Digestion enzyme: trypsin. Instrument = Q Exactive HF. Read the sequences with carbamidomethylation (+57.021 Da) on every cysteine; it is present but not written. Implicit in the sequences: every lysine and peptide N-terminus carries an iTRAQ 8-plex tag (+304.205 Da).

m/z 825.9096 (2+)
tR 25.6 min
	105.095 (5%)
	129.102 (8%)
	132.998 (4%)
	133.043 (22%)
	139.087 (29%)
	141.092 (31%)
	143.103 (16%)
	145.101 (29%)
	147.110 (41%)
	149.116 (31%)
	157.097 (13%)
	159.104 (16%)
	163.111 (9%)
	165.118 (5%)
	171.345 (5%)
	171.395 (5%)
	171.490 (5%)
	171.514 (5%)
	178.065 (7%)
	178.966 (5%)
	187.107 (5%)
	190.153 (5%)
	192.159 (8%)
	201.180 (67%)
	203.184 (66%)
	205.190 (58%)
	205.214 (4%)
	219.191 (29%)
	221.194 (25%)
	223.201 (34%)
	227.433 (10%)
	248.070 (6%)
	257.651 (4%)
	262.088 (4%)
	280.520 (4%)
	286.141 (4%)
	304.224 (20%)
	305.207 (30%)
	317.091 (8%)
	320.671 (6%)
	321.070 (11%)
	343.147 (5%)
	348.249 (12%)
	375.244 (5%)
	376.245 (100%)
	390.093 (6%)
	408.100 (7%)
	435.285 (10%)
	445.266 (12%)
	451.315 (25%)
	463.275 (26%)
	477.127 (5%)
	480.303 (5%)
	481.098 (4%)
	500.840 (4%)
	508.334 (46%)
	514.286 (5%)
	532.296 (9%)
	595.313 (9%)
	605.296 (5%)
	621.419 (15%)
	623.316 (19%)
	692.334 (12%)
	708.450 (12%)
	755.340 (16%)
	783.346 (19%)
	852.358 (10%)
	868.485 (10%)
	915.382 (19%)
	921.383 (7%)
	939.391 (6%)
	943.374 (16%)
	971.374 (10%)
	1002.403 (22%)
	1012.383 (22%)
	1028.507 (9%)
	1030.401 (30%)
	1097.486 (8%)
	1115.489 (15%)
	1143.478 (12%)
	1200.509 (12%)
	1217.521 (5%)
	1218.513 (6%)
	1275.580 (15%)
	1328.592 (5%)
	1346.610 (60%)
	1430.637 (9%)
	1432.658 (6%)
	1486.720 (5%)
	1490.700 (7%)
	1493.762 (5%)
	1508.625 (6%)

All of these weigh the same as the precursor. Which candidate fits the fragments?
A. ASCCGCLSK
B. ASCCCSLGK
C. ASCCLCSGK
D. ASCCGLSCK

B (ASCCCSLGK).

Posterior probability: 99%
Explained peaks: 451.315 [y1+]; 508.334 [y2+]; 621.419 [y3+]; 708.450 [y4+]; 868.485 [y5+]; 1028.507 [y6+]; 1275.580 [y8+]; 376.245 [b1+]; 463.275 [b2+]; 623.316 [b3+]; 783.346 [b4+]; 943.374 [b5+]; 1030.401 [b6+]; 1143.478 [b7+]; 1200.509 [b8+]; 445.266 [b2-H2O+]; 605.296 [b3-H2O+]; 1012.383 [b6-H2O+]; 348.249 [a1+]; 435.285 [a2+]; 595.313 [a3+]; 755.340 [a4+]; 1002.403 [a6+]; 1115.489 [a7+]; 408.100 [int SCC]; 481.098 [int CCC]; 133.043 [Imm-C(cam)]